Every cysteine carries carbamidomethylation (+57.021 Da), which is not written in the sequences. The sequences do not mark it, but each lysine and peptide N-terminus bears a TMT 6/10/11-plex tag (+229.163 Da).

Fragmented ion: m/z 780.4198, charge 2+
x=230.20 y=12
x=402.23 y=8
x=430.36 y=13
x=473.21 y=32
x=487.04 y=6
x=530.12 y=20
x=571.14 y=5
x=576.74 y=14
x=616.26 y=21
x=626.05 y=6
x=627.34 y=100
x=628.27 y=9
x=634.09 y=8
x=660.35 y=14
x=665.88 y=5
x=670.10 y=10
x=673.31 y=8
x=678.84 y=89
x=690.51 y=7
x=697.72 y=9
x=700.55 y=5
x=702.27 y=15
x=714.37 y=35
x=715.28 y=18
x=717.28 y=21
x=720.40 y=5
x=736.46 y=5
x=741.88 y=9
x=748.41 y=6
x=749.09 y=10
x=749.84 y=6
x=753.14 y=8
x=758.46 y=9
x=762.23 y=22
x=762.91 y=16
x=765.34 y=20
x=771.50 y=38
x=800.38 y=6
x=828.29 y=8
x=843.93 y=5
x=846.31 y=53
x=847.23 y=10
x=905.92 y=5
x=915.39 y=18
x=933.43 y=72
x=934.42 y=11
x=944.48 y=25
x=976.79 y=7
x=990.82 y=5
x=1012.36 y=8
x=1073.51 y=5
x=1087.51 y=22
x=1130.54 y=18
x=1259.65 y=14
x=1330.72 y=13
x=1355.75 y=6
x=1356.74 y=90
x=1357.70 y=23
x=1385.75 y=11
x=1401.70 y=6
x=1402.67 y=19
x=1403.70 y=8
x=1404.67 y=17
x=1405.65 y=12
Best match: AEGETESPGPK, 99%
PTMs: only the fixed ones
Theoretical neutral mass: 1558.8244 Da
Precursor mass error: +0.4 ppm
Explained intensity: 49%
Bond coverage: 8 of 10
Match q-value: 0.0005
Protein match: Insulin-induced gene 2 protein (INSIG2, Q9Y5U4)
Taxon: Homo sapiens
Neutral mass: 1558.825 Da
Stretches of unproven order: P8-G9, P10-K11
Ion assignments:
ion	m/z
a2	402.23
b2	430.36
y2	473.21
b4	616.26
y4	627.34
y4 M+1	628.27
y5	714.37
y5 M+1	715.28
b5	717.28
precursor-H2O^2	771.50
b6-H2O	828.29
b6	846.31
b6 M+1	847.23
b7-H2O	915.39
b7	933.43
b7 M+1	934.42
y7	944.48
b8-H2O	1012.36
y8	1073.51
b9	1087.51
y9	1130.54
y10	1259.65

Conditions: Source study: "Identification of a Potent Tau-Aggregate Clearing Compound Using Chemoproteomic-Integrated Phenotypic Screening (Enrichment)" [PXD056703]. Sample source (organism): Homo sapiens. The sample: strain: SH-SY5Y; material: cell lysate; extract: streptavidin enrichment of probe-labelled proteins. Digestion of the proteins employed trypsin. Spectra were acquired by CID fragmentation; the instrument was Orbitrap Fusion Lumos. Fragment m/z values are accurate only to about 0.5.